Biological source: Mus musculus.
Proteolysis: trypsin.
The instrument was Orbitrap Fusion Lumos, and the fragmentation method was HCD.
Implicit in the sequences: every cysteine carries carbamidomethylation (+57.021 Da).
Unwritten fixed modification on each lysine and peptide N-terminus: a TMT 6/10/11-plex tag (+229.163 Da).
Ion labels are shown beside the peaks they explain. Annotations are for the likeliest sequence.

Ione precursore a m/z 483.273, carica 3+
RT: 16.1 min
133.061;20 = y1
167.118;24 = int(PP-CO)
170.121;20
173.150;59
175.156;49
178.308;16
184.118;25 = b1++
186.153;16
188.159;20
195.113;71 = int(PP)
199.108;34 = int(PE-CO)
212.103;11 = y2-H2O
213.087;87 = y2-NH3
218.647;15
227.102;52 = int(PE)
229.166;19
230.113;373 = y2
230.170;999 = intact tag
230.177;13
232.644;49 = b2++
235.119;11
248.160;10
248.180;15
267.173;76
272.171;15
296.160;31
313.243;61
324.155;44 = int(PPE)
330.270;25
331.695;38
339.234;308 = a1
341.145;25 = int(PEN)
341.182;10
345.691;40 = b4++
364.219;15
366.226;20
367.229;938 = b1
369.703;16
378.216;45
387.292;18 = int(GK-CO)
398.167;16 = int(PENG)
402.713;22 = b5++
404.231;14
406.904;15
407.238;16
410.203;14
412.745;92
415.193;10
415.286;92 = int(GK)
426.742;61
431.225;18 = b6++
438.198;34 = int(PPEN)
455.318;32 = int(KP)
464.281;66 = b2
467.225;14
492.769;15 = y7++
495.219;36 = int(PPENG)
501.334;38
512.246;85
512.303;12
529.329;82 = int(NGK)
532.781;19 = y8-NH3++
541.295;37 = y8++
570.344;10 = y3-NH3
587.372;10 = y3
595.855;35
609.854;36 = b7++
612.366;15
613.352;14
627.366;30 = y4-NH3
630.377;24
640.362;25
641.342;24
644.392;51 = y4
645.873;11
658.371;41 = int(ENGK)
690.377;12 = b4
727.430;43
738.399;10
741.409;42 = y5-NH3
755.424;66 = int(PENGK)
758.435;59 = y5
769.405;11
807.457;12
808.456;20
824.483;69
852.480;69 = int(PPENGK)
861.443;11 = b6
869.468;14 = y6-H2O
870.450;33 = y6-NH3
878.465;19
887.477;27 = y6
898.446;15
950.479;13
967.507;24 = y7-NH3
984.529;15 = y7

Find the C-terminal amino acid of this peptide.
Asparagine (N)

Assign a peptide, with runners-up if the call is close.
HPPENGKPN 99%

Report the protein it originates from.
Beta-2-microglobulin (B2m, P01887), residues 33 to 41.

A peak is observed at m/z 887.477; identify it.
The peak at m/z 887.477 is the ion y6, which here means the last 6 residues (ENGKPN), charge 1+.

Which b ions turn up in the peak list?
b1, b2, b4, b5, b6 and b7.